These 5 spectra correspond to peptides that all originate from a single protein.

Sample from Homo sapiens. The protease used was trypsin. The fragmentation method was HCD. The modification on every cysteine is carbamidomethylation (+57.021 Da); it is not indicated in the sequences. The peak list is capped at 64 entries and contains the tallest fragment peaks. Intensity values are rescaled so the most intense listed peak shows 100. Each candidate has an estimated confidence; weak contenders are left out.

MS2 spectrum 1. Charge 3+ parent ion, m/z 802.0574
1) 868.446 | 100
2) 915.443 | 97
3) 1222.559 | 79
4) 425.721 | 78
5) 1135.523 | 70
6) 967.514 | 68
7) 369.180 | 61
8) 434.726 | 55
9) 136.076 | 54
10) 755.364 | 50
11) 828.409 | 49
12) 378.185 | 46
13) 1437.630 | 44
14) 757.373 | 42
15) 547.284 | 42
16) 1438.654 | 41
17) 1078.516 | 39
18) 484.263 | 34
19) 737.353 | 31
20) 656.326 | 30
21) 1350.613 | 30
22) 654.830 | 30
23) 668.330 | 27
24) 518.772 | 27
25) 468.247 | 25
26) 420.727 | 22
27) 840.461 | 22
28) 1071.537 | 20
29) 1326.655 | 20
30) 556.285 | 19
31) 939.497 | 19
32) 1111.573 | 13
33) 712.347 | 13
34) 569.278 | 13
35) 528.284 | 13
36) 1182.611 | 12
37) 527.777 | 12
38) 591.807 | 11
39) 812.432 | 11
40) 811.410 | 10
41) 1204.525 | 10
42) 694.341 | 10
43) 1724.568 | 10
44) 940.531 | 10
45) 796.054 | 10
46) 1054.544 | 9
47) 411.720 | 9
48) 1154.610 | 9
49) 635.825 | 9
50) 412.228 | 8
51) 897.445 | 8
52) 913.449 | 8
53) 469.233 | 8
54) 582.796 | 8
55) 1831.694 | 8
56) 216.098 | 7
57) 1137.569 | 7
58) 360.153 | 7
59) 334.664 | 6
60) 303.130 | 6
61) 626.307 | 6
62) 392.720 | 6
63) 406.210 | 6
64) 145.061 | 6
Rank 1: RHGSMVSLVSGASGYSATSTSSFK
Confidence: 99%
Competing matches: none close
Peak labels: 136.08: Imm-Y, 145.06: internal-GS, 216.10: internal-SGA, 303.13: internal-SGAS, 334.66: b6 2+, 369.18: b7-H2O 2+, 378.19: b7 2+, 425.72: b8-H2O 2+, 434.73: b8 2+, 468.25: y4, 484.26: b9 2+, 518.77: b10-H2O 2+, 527.78: b10 2+, 547.28: b11-H2O 2+, 556.29: b11 2+, 582.80: b12-H2O 2+, 591.81: b12 2+, 654.83: b14-H2O 2+, 656.33: y6, 668.33: b6, 737.35: b7-H2O, 755.36: b7, 757.37: y7, 796.05: precursor-H2O 3+, 828.41: y8, 868.45: b8, 915.44: y9, 967.51: b9, 1054.54: b10, 1078.52: y10, 1111.57: b11, 1135.52: y11, 1154.61: a12, 1182.61: b12, 1222.56: y12, 1326.66: b14, 1350.61: y14

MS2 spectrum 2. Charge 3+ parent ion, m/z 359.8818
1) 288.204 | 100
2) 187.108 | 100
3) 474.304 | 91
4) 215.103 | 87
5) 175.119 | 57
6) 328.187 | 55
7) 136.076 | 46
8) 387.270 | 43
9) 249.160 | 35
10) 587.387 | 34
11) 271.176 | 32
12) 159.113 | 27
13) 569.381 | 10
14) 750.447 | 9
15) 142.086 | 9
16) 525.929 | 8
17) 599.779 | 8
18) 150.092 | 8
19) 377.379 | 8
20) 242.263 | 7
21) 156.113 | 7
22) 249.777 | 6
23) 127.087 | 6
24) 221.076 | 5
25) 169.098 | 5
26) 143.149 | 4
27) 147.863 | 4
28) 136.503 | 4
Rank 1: DVLYLSVIR
Confidence: 99%
Competing matches: none close
Peak labels: 136.08: Imm-Y, 175.12: y1, 187.11: a2, 215.10: b2, 271.18: y2-NH3, 288.20: y2, 328.19: b3, 387.27: y3, 474.30: y4, 569.38: y5-H2O, 587.39: y5, 750.45: y6

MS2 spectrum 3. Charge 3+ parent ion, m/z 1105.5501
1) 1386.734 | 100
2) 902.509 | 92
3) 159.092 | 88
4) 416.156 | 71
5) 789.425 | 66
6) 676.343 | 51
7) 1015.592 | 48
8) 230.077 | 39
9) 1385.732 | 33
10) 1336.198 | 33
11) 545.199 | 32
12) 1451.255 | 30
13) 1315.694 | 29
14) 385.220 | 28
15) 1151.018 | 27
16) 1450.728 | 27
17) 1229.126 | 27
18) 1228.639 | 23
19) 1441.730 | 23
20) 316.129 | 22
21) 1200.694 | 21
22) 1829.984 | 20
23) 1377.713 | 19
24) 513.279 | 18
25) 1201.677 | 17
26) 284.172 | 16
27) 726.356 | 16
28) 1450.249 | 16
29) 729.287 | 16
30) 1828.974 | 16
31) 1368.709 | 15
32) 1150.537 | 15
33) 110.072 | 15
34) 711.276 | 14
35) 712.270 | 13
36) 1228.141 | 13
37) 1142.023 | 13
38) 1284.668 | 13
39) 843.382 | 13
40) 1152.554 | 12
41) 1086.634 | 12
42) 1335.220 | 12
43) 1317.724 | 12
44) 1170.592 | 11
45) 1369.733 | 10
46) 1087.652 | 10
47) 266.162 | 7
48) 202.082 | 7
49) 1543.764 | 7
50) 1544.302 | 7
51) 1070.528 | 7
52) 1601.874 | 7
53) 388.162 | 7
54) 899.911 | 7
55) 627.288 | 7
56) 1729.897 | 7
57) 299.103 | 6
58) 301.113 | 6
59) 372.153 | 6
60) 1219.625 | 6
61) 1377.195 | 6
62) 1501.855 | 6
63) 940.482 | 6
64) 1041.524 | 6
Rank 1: NDWETTIENFHVVETLADNAIIIYQTHK
Confidence: 99%
Competing matches: none close
Peak labels: 110.07: Imm-H, 159.09: Imm-W, 202.08: a2, 230.08: b2, 266.16: y2-H2O, 284.17: y2, 301.11: internal-ADN, 316.13: internal-WE, 372.15: internal-ADNA, 385.22: y3, 388.16: a3, 416.16: b3, 513.28: y4, 545.20: b4, 676.34: y5, 729.29: b6-H2O, 789.43: y6, 899.91: b15-NH3 2+, 902.51: y7, 1015.59: y8, 1086.63: y9, 1142.02: b20-NH3 2+, 1150.54: b20 2+, 1219.63: y21-NH3 2+, 1228.14: y21 2+, 1228.64: y21 2+ isotope, 1284.67: y22 2+, 1315.69: y11, 1335.22: y23 2+, 1368.71: y12-H2O, 1369.73: y12-NH3, 1377.20: y24-NH3 2+, 1385.73: y24 2+, 1386.73: y12, 1441.73: y25-NH3 2+, 1450.25: y25 2+, 1729.90: y15, 1828.97: y16, 1829.98: y16 isotope

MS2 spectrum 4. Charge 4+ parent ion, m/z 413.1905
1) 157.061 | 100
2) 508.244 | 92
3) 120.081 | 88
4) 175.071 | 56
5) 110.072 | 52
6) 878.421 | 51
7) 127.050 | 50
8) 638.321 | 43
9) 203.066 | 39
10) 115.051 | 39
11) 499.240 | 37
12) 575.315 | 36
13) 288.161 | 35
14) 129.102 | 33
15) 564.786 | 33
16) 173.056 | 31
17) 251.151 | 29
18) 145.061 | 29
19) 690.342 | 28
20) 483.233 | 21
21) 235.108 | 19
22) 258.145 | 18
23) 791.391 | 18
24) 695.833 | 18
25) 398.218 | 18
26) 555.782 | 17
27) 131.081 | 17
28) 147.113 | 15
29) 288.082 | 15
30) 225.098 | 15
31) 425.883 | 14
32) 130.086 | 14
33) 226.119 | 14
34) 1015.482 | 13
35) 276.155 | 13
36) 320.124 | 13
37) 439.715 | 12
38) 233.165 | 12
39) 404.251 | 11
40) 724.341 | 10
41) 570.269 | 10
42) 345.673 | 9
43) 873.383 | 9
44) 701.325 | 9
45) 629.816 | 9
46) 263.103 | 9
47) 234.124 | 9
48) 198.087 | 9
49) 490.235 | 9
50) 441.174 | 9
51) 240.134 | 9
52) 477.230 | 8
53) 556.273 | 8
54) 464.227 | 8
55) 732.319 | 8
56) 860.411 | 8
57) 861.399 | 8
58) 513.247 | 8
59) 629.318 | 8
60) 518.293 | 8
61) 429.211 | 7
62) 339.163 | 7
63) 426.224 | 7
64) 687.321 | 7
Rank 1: SDGDFLHSTN[Deamidated]GNKEK
Confidence: 99%
Competing matches: none close
Peak labels: 110.07: Imm-H, 120.08: Imm-F, 129.10: y1-H2O, 130.09: y1-NH3, 145.06: internal-DG-CO, 147.11: y1, 173.06: internal-DG, 175.07: a2, 203.07: b2, 225.10: internal-HS, 235.11: internal-DF-CO, 251.15: internal-LH, 258.15: y2-H2O, 263.10: internal-DF, 276.16: y2, 288.08: internal-DGD, 288.16: y5 2+, 320.12: internal-GDF, 339.16: y9 3+, 345.67: y6 2+, 398.22: internal-FLH, 404.25: y3, 425.88: y11 3+, 429.21: internal-GNKE, 439.72: y8 2+, 441.17: internal-HSTN[Deamidated], 464.23: y12 3+, 483.23: y13 3+, 499.24: y9-H2O 2+, 508.24: y9 2+, 513.25: internal-DFLH, 518.29: y4, 555.78: y10-H2O 2+, 556.27: y10-NH3 2+, 564.79: y10 2+, 575.32: y5, 629.32: y11-H2O 2+, 629.82: y11-H2O 2+ isotope, 638.32: y11 2+, 687.32: y12-NH3 2+, 690.34: y6, 695.83: y12 2+, 724.34: y13 2+, 791.39: y7, 860.41: y8-H2O, 861.40: y8-NH3, 878.42: y8, 1015.48: y9

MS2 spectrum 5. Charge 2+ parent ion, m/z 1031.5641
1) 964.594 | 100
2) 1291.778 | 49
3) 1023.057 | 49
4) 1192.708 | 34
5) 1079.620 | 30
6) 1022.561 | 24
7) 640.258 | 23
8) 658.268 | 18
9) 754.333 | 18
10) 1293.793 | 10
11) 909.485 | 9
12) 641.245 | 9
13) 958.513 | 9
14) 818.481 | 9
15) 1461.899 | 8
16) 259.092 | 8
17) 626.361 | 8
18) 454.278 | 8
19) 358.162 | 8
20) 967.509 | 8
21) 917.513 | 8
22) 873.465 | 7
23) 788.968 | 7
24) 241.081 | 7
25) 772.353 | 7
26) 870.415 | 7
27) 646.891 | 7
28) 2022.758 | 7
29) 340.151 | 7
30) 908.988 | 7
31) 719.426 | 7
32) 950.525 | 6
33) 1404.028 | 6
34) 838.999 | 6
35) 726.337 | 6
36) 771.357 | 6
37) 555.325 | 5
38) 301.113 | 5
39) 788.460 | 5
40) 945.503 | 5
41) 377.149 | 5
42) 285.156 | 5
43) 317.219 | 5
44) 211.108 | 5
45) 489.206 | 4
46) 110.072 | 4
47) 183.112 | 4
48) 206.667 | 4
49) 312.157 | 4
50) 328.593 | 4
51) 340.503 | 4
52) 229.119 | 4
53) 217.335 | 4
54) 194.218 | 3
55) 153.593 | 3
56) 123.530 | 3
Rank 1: EVEENGIVLDPLKATHAVK
Confidence: 99%
Competing matches: none close
Peak labels: 110.07: Imm-H, 211.11: b2-H2O, 229.12: b2, 241.08: internal-EE-H2O, 259.09: internal-EE, 285.16: internal-NGI, 301.11: internal-ENG, 317.22: y3, 340.15: b3-H2O, 358.16: b3, 454.28: y4, 555.33: y5, 626.36: y6, 640.26: b6-H2O, 641.25: b6-NH3, 658.27: b6, 754.33: b7-NH3, 771.36: b7, 788.46: y15 2+, 788.97: y15 2+ isotope, 870.42: b8, 873.47: b16 2+, 908.99: b17 2+, 909.49: b17 2+ isotope, 917.51: y17 2+, 958.51: b18 2+, 964.59: y9, 1022.56: precursor-H2O 2+, 1023.06: precursor-NH3 2+, 1079.62: y10, 1192.71: y11, 1291.78: y12, 1461.90: y14

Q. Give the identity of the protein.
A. Ceramide transfer protein (CERT1, Q9Y5P4).

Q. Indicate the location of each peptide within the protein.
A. RHGSMVSLVSGASGYSATSTSSFK (129-152), SDGDFLHSTNGNKEK (212-226), EVEENGIVLDPLKATHAVK (433-451), NDWETTIENFHVVETLADNAIIIYQTHK (469-496), DVLYLSVIR (505-513).

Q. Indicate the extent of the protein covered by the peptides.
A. Residues covered: 95; residues in the protein: 624; coverage: 15%.